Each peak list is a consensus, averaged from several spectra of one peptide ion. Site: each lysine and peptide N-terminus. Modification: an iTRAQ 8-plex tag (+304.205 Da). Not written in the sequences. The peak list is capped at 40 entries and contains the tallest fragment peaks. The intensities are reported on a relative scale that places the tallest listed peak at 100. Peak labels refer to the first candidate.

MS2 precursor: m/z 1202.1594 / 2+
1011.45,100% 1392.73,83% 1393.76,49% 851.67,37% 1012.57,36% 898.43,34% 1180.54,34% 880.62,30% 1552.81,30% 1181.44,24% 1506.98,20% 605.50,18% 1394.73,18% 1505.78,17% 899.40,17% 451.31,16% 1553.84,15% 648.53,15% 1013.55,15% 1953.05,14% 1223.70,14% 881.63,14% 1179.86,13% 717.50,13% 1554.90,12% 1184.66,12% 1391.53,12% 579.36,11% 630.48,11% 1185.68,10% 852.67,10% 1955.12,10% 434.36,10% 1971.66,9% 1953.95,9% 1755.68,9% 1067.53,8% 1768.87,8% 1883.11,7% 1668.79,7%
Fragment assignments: 434.36 [b1 or y1-17]; 451.31 [y1]; 630.48 [b3-18]; 648.53 [b3 or y9^2]; 717.50 [b4-18]; 851.67 [y5]; 852.67 [y5 13C]; 880.62 [b5-18]; 881.63 [b5-18 13C]; 898.43 [b5]; 899.40 [b5 13C]; 1011.45 [b6]; 1012.57 [b6 13C]; 1067.53 [y7]; 1180.54 [y8]; 1181.44 [y8 13C]; 1223.70 [b8]; 1392.73 [y10]; 1393.76 [y10 13C]; 1505.78 [y11]; 1506.98 [y11 13C]; 1552.81 [b11]; 1553.84 [b11 13C]; 1668.79 [y12]; 1755.68 [y13]; 1768.87 [b13]; 1953.05 [b15]; 1953.95 [b15 13C]
Best match: ETLSYLPDLTDSELAK
Assignment confidence: 0.99
Formula: C93[13C]14H175N23[15N]2O36; Calculated monoisotopic mass: 2402.3042 Da; Share of listed intensity explained: 82%; Protein match: Ribulose bisphosphate carboxylase small subunit 1A, chloroplastic (RBCS-1A, P10795); Protein positions: 68-83

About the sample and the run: The material is from Arabidopsis thaliana. Precursors were fragmented using CID. Fragments were measured at unit resolution, so match them within 0.5 m/z.